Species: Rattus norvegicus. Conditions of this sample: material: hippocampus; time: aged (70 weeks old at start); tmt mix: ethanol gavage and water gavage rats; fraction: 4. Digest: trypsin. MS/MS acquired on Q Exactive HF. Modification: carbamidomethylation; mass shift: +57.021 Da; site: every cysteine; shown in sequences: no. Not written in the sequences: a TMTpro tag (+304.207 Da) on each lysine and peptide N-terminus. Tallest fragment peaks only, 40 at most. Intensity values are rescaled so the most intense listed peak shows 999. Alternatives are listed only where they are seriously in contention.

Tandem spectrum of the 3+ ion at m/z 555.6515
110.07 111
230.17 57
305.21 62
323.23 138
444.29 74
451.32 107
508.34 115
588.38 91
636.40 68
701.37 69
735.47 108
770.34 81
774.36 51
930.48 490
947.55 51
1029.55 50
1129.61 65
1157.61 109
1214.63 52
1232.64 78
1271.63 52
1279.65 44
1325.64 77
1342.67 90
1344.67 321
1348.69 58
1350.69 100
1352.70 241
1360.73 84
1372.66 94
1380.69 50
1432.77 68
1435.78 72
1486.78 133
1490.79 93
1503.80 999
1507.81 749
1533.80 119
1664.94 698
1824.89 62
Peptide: RPCPDVQGK
Reliability: 99%
Modified residues: only the fixed ones
Theoretical neutral mass: 1663.9325 Da
Explained intensity: 33%
Backbone bonds with an ion: 5 of 8
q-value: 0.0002
Taxon: Rattus norvegicus
Neutral mass: 1663.933 Da
Residues whose order the peaks leave open: R1-C3, P4-D5
Assigned peaks: whole tag (305.21); y1+ (451.32); y2+ (508.34); y3+ (636.40); b3-NH3+ (701.37); y4+ (735.47); b5+ (930.48); y6+ (947.55); b6+ (1029.55); a7+ (1129.61); b7+ (1157.61); b8+ (1214.63); precursor+ (1664.94)